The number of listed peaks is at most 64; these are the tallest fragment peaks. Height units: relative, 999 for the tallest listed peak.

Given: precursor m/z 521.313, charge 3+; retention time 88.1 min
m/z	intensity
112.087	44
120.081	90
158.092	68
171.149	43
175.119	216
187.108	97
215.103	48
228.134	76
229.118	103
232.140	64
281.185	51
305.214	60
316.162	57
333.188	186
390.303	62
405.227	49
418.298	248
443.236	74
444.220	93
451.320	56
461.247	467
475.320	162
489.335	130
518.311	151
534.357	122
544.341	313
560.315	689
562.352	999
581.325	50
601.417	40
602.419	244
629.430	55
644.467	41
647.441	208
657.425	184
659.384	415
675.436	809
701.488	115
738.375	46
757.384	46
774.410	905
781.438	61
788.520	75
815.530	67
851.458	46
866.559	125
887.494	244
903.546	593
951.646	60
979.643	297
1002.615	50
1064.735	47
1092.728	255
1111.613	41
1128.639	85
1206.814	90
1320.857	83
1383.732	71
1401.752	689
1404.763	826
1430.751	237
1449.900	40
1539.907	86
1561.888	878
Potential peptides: {"(+304.21)-IGSILDVVQTGR": "very strong"}
Backbone bonds with an ion: 11 of 11
Protein match: Protein associated with LIN7 2, MAGUK p55 family member (Pals2, B5DFE0)
Measured neutral mass: 1560.917 Da
Residues whose order the peaks leave open: none
Interpreted peaks:
* 175.119 = y1
* 232.140 = y2
* 333.188 = y3
* 461.247 = y4
* 560.315 = y5
* 659.384 = y6
* 774.410 = y7
* 887.494 = y8
* 418.298 = b1
* 475.320 = b2
* 562.352 = b3
* 675.436 = b4
* 788.520 = b5
* 903.546 = b6
* 1002.615 = b7
* 158.092 = y1-NH3
* 316.162 = y3-NH3
* 443.236 = y4-H2O
* 444.220 = y4-NH3
* 757.384 = y7-NH3
* 544.341 = b3-H2O
* 657.425 = b4-H2O
* 390.303 = a1
* 534.357 = a3
* 647.441 = a4
* 187.108 = DV-CO internal
* 215.103 = DV internal
* 228.134 = VQ internal
* 229.118 = LD internal
* 112.087 = R-NH3 immonium
* 305.214 = tag ion

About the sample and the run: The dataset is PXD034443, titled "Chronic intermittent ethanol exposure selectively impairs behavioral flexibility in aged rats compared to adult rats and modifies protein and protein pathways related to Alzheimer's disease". Organism(s): Rattus norvegicus. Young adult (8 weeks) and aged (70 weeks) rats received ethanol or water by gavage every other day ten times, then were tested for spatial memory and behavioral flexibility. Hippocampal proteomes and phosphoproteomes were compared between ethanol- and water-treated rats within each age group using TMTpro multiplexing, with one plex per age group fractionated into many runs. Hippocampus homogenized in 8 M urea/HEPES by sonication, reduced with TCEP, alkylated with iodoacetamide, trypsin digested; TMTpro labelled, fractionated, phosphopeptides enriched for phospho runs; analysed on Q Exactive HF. Protein digestion was performed with trypsin. MS instrument: Q Exactive HF.